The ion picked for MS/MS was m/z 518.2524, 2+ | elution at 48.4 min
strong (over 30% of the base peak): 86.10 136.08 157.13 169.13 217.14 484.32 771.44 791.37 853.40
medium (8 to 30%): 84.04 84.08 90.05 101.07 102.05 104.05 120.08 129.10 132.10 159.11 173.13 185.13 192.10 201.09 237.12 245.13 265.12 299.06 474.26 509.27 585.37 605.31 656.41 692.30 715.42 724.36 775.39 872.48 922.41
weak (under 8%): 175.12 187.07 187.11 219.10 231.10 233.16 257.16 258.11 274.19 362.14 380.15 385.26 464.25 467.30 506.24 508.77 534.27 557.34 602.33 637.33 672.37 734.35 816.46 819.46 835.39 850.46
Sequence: IMGEAMERV - 0.75 or LMGEVMREA - 0.25
Fragment ions (first sequence):
* 274.19 = y2
* 534.27 = y4
* 605.31 = y5
* 734.35 = y6
* 791.37 = y7
* 922.41 = y8
* 245.13 = b2
* 257.16 = y2-NH3
* 217.14 = a2
* 258.11 = int. GEA
* 84.04 = immonium E-H2O
* 86.10 = immonium L/I
* 102.05 = immonium E
* 104.05 = immonium M
Another precursor seems to contribute: YTDATPLRV/2 at m/z 518.28, with b2 265.12, b3 380.15, y4 484.32, y5 585.37, y6 656.41, y7 771.44, y8 872.48

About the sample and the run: Sample organism: Homo sapiens. Sample details: run type: fraction series; strain: SK-N-MC expressing HLA-A*02:01; material: cells; health: Ewing sarcoma; treatment: interferon gamma; dose: 100 IU/mL; time: 24 h; extract: HLA class I peptides (bb7.2 immunoprecipitation); fraction: 7. The samples were not digested with a protease. Instrument and fragmentation method: Orbitrap Fusion, HCD.